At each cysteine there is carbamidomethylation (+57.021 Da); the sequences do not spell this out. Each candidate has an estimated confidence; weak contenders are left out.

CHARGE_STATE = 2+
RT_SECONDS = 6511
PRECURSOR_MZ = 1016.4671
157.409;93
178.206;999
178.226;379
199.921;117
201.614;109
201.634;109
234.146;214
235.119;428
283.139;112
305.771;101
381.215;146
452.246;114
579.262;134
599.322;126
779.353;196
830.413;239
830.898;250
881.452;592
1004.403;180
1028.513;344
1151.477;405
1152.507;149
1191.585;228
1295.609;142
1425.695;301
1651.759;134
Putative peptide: AGEDPHSFYFPGQFAFSK
Estimated probability: 99%
Share of listed intensity explained: 57%; Stretches of unproven order: A1-D4, P5-H6, S7-F8, P11-Q13, S17-K18
Peak annotations: 234.146 is y2, 235.119 is internal PH, 283.139 is internal PGQ, 381.215 is y3, 452.246 is y4, 599.322 is y5, 779.353 is internal PHSFYF, 830.413 is y14 2+, 881.452 is y8, 1004.403 is b9, 1028.513 is y9, 1151.477 is b10, 1191.585 is y10, 1425.695 is y12

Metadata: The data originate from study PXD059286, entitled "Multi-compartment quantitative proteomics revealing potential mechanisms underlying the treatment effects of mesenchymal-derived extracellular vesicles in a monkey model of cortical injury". Sample organism: Macaca mulatta. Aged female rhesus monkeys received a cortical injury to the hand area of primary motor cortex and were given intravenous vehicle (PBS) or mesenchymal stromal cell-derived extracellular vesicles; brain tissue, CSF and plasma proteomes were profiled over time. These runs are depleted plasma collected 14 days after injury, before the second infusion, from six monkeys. Recorded for this sample: material: depleted plasma; health: cortical injury of primary motor cortex; time: 14 days after injury (before second infusion). The protease here was trypsin. The instrument in this experiment was Orbitrap Fusion Lumos; ions were fragmented by HCD.